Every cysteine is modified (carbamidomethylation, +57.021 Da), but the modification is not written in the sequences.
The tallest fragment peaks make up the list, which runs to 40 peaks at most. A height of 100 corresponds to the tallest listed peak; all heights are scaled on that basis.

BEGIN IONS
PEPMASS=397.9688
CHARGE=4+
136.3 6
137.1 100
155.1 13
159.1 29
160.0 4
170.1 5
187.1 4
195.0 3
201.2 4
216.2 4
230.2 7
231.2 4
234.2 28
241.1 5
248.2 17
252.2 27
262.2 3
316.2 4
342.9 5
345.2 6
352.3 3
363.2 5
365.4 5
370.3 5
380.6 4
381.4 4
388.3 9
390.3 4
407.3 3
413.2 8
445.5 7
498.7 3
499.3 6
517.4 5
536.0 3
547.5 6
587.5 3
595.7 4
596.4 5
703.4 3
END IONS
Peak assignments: y1-H2O 137.1 | immonium W 159.1 | y2-H2O 234.2 | y2 252.2 | b2-H2O 248.2 | y1 155.1 | y3 388.3 | b3-H2O 345.2 | y4 517.4 | b3 363.2 | y5 703.4
Leading candidate: EK(+8)PK(+8)EEEWEK(+8)PK(+8)
Estimated confidence: 99%
Molecular formula: C46[13C]24H109N9[15N]8O23; Calculated mass: 1587.8450 Da; Share of listed intensity explained: 65%; Cleavages seen: 6 of 11; Stretches of unproven order: E1-P3, K4-E7

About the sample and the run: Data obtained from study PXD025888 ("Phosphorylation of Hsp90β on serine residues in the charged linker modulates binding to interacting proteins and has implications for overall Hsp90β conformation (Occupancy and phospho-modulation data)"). Species of origin: Homo sapiens. Spectra from Orbitrap Fusion. Fragment m/z values are accurate only to about 0.5.